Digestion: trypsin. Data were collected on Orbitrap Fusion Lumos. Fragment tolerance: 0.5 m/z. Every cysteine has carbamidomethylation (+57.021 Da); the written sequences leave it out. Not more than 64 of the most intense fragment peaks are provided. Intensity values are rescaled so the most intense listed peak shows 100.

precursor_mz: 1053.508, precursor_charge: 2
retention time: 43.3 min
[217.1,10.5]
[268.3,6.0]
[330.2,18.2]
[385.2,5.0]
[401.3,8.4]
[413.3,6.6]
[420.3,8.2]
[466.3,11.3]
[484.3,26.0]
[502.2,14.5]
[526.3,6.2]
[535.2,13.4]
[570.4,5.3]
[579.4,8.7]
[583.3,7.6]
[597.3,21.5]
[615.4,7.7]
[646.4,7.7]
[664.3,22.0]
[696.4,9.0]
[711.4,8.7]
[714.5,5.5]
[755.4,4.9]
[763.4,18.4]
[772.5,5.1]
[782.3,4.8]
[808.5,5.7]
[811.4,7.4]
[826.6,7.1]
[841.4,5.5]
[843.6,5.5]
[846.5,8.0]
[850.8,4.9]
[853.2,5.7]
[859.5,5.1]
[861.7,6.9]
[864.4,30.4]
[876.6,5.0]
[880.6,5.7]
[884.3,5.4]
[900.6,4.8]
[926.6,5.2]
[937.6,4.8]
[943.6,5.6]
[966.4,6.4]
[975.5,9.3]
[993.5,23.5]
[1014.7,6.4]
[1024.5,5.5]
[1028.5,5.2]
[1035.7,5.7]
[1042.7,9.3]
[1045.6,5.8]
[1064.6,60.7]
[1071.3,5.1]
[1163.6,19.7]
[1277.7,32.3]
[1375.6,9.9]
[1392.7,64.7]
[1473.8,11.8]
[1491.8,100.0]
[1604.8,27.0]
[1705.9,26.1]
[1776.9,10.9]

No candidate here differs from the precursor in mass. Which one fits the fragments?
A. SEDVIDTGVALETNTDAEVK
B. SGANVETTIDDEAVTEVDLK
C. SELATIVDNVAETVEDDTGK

The answer is C.

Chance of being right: 99%
Peak identities: [(420.3, "y4"), (535.2, "y5"), (664.3, "y6"), (763.4, "y7"), (864.4, "y8"), (993.5, "y9"), (1064.6, "y10"), (1163.6, "y11"), (1277.7, "y12"), (1392.7, "y13"), (1491.8, "y14"), (1604.8, "y15"), (1705.9, "y16"), (1776.9, "y17"), (217.1, "b2"), (330.2, "b3"), (401.3, "b4"), (502.2, "b5"), (615.4, "b6"), (714.5, "b7"), (943.6, "b9"), (1042.7, "b10"), (646.4, "y6-H2O"), (846.5, "y8-H2O"), (975.5, "y9-H2O"), (1375.6, "y13-NH3"), (1473.8, "y14-H2O"), (484.3, "b5-H2O"), (597.3, "b6-H2O"), (696.4, "b7-H2O"), (811.4, "b8-H2O"), (926.6, "b9-NH3"), (1024.5, "b10-H2O"), (1014.7, "a10")]